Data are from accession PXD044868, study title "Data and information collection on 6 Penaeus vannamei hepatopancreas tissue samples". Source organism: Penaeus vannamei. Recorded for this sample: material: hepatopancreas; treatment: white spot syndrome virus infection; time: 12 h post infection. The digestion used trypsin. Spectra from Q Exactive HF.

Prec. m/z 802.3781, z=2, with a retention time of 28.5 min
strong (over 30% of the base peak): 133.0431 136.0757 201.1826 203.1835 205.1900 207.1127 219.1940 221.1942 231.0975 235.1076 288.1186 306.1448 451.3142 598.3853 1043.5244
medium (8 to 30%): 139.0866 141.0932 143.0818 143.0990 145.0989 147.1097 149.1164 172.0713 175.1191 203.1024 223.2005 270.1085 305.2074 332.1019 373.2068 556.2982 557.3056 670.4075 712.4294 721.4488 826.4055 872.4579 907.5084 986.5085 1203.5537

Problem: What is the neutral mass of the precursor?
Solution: The calculation (m/z − 1.00728) × 2 returns 1602.742 Da.

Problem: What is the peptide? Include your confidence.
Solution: TEGLC[+57.0215]GNC[+57.0215]NFK[+304.2054] [very strong]

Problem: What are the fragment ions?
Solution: 451.3142 = y1, 598.3853 = y2, 712.4294 = y3, 872.4579 = y4, 986.5085 = y5, 1043.5244 = y6, 1203.5537 = y7, 231.0975 = b2, 288.1186 = b3, 270.1085 = b3-H2O, 203.1024 = a2, 332.1019 = internal-C[+57.0215]GN, 133.0431 = Imm-C(cam)

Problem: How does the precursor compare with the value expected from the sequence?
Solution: The deviation from the calculated m/z of 802.3791 is -1.3 ppm.

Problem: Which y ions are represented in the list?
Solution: y1, y2, y3, y4, y5, y6 and y7.